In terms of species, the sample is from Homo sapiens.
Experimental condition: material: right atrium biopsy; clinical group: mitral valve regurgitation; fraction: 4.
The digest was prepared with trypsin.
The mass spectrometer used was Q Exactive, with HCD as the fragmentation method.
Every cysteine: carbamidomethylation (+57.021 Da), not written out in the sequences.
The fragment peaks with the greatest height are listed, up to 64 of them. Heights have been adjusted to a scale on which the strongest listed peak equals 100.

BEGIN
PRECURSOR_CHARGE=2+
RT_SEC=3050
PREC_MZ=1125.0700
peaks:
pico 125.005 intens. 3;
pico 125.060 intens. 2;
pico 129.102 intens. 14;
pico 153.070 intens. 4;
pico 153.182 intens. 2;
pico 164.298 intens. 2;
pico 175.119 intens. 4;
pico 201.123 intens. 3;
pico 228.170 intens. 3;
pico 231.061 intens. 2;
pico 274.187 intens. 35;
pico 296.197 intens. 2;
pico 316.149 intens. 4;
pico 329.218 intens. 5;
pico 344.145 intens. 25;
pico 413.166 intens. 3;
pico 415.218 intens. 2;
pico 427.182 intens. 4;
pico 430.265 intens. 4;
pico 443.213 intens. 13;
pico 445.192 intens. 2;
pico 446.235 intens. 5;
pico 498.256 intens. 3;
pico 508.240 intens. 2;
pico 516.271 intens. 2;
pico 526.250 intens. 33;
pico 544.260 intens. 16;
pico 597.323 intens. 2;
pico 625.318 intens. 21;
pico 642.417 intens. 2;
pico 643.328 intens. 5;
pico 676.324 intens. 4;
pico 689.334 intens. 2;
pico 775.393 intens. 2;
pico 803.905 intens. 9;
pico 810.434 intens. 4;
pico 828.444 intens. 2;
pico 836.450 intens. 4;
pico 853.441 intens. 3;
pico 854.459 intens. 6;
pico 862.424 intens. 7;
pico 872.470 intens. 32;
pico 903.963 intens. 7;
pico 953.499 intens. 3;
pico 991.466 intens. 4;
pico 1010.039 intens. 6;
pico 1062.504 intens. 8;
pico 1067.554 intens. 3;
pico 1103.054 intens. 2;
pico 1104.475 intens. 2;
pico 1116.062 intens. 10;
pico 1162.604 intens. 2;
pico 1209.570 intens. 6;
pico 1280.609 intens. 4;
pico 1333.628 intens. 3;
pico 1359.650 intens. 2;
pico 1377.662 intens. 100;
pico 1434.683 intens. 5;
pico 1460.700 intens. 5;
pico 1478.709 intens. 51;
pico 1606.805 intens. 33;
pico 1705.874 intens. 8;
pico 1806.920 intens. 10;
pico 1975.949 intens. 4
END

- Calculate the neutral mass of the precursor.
  The expression (m/z − 1.00728) × 2 evaluates to 2248.125 Da.

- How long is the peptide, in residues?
  Peptide length = 21 residues.

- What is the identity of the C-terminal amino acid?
  R (arginine).

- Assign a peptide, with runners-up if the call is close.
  {"DDLVTVKTPAFAESVTEGDVR": "99%"}

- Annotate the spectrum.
  175.12 is y1, 201.12 is int(VT), 228.17 is int(VK), 231.06 is b2, 274.19 is y2, 316.15 is a3, 329.22 is int(TVK), 344.15 is b3, 415.22 is a4, 430.27 is int(TVKT), 443.21 is b4, 446.24 is y4, 526.25 is b5-H2O, 544.26 is b5, 625.32 is b6-H2O, 643.33 is b6, 676.32 is y6, 689.33 is y13^2, 775.39 is y7, 803.91 is y15^2, 853.44 is y16^2, 854.46 is b8-H2O, 862.42 is y8, 872.47 is b8, 903.96 is y17^2, 953.50 is y18^2, 991.47 is y9, 1010.04 is y19^2, 1062.50 is y10, 1067.55 is y20^2, 1116.06 is prec-H2O^2, 1209.57 is y11, 1280.61 is y12, 1359.65 is y13-H2O, 1377.66 is y13, 1460.70 is y14-H2O, 1478.71 is y14, 1606.81 is y15, 1705.87 is y16, 1806.92 is y17, 1975.95 is b19

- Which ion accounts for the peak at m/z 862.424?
  m/z 862.424 represents y8, namely the last 8 residues (SVTEGDVR), charge 1+.